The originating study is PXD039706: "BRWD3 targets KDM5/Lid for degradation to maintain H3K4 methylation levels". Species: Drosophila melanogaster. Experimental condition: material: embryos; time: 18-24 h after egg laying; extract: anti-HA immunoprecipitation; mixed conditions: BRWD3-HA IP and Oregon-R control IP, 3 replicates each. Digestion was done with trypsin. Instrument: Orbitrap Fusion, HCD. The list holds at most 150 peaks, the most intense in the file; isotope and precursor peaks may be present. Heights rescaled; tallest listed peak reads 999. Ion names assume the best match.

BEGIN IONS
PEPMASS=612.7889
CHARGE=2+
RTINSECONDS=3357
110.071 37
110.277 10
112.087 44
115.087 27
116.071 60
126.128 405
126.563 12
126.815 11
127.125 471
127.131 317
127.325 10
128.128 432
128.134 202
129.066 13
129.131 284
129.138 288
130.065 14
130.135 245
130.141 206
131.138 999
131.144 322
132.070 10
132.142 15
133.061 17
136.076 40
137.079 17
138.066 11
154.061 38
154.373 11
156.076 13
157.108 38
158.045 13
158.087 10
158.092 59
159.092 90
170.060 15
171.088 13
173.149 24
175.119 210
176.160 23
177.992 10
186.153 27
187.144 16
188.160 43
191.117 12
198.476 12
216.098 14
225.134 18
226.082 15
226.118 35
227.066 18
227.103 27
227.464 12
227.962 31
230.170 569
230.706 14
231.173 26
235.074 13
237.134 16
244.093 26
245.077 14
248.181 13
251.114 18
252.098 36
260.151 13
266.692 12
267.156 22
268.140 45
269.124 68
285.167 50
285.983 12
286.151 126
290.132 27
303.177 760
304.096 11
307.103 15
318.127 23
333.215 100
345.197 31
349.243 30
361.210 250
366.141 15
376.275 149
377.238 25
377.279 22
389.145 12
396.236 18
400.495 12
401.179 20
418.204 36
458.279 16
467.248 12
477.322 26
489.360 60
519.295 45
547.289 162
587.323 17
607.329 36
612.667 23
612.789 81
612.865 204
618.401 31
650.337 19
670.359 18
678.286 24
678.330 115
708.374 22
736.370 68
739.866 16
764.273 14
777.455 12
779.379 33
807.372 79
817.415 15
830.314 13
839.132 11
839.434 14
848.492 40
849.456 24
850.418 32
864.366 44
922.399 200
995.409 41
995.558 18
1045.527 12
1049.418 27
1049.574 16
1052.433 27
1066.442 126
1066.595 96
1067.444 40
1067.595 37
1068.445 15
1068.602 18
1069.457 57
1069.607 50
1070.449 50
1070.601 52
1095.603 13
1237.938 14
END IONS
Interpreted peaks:
ion	m/z
R-NH3 immonium	112.087
reporter ion	126.128
reporter ion	127.125
reporter ion	127.131
reporter ion	128.128
reporter ion	128.134
reporter ion	129.131
reporter ion	129.138
reporter ion	130.135
reporter ion	130.141
reporter ion	131.138
reporter ion	131.144
reporter ion M+1	132.142
y1-H2O	157.108
y1-NH3	158.092
W immonium	159.092
y1	175.119
internal DQ-CO	216.098
internal ED-H2O	227.066
whole tag	230.170
whole tag M+1	231.173
internal DQ	244.093
internal ED	245.077
y2-H2O	285.167
y2-NH3	286.151
internal WM-CO	290.132
y2	303.177
internal WM	318.127
a1	333.215
b1	361.210
y3-NH3	401.179
y3	418.204
a2	519.295
b2	547.289
prec++	612.789
a3	650.337
y5	678.286
b3	678.330
a4	779.379
b4	807.372
y6	864.366
b5	922.399
Shortlist:
1) [+229.1629]-MWMEDQR (0.99)
Mods: a TMT 6/10/11-plex tag on the N-terminus
Elemental formula: C49[13C]4H82N13[15N]O15S2
Theoretical neutral mass: 1223.5630 Da
Error: +0.2 ppm
Matched intensity: 73%
Backbone bonds with an ion: 6 of 6
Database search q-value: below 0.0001
Order not shown by the fragments: none